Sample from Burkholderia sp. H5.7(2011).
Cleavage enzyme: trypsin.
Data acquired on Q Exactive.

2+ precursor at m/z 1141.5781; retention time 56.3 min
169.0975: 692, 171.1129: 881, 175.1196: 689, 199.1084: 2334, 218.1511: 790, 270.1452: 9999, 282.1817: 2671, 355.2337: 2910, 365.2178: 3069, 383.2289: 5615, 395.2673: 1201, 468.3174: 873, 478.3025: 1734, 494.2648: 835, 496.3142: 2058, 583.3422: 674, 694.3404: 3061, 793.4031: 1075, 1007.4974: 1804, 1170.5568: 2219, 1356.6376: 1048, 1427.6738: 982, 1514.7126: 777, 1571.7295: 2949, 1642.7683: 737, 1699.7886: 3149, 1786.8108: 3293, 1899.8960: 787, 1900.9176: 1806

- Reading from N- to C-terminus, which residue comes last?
  Residue: lysine (K).

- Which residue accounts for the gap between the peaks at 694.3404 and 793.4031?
  Measured gap 99.0627 versus residue mass 99.0684: a match to valine (V).

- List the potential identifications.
  TPAILSGAGSAWYDVVAEEFAK
Chance of being right: 99%

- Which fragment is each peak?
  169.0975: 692 [internal PA], 171.1129: 881 [a_2], 175.1196: 689 [?], 199.1084: 2334 [b_2], 218.1511: 790 [y_2], 270.1452: 9999 [b_3], 282.1817: 2671 [internal PAI], 355.2337: 2910 [a_4], 365.2178: 3069 [y_3], 383.2289: 5615 [b_4], 395.2673: 1201 [?], 468.3174: 873 [a_5], 478.3025: 1734 [b_5-H2O], 494.2648: 835 [y_4], 496.3142: 2058 [b_5], 583.3422: 674 [b_6], 694.3404: 3061 [y_6], 793.4031: 1075 [y_7], 1007.4974: 1804 [y_9], 1170.5568: 2219 [y_10], 1356.6376: 1048 [y_11], 1427.6738: 982 [y_12], 1514.7126: 777 [y_13], 1571.7295: 2949 [y_14], 1642.7683: 737 [y_15], 1699.7886: 3149 [y_16], 1786.8108: 3293 [y_17], 1899.8960: 787 [y_18], 1900.9176: 1806 [?]